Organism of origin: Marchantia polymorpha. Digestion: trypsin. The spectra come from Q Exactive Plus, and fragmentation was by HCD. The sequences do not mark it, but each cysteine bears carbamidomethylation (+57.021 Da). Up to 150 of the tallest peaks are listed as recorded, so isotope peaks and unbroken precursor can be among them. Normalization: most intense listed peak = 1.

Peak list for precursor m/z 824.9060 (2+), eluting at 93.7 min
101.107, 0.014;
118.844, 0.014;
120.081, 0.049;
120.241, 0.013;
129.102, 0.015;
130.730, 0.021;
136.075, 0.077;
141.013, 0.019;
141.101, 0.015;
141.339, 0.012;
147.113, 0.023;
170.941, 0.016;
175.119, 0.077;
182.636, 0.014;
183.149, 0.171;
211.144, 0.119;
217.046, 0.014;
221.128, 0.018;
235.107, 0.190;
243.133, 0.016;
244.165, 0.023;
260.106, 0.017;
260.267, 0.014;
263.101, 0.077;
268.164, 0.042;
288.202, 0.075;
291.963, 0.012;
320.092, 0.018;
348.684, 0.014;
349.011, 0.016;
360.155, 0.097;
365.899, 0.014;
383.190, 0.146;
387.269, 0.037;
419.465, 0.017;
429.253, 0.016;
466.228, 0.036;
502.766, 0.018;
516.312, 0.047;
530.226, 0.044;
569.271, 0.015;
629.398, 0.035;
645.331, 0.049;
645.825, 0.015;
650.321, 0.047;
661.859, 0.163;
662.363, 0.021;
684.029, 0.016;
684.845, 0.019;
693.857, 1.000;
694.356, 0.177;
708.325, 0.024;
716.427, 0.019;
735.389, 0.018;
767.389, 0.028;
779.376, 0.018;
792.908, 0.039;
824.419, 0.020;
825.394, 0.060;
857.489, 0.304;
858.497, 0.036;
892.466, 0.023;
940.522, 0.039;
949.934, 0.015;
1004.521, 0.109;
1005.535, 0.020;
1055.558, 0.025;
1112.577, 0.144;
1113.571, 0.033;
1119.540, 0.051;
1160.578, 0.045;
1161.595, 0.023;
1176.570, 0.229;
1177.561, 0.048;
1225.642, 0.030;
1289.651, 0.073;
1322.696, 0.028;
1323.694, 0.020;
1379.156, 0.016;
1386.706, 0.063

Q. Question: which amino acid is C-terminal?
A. R = arginine.

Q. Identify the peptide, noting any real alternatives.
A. DFPLGDM[Oxidation]PMLEVLR [near certain, 99%]

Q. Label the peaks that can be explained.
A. [(175.119, "y1 +R"), (288.202, "y2 +L"), (387.269, "y3 +V"), (516.312, "y4 +E"), (629.398, "y5 +L"), (857.489, "y7 +PM"), (429.253, "y7^2"), (1004.521, "y8 +M[Oxidation]"), (502.766, "y8^2"), (1119.540, "y9 +D"), (1176.570, "y10 +G"), (1289.651, "y11 +L"), (645.331, "y11^2"), (1386.706, "y12 +P"), (693.857, "y12^2"), (767.389, "y13^2 +F"), (263.101, "b2 +DF"), (360.155, "b3 +P"), (940.522, "y8-64"), (1055.558, "y9-64"), (1112.577, "y10-64"), (661.859, "y12-64^2"), (684.845, "y12-18^2"), (735.389, "y13-64^2"), (235.107, "a2"), (792.908, "prec-64^2"), (183.149, "PL-28 internal"), (211.144, "PL internal"), (243.133, "LE internal"), (268.164, "PLG internal"), (320.092, "GDM[Oxidation] internal"), (383.190, "PLGD internal"), (530.226, "PLGDM[Oxidation] internal"), (120.081, "imm F"), (662.363, "y12-64^2 M+1"), (694.356, "y12^2 M+1"), (858.497, "y7 M+1"), (1113.571, "y10-64 M+1")]

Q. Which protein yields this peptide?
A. Imidazole glycerol phosphate synthase hisHF (AXG93_2175s1650, A0A176W7H7), residues 354 to 367.

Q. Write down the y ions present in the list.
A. y1, y2, y3, y4, y5, y7, y8, y9, y10, y11, y12 and y13.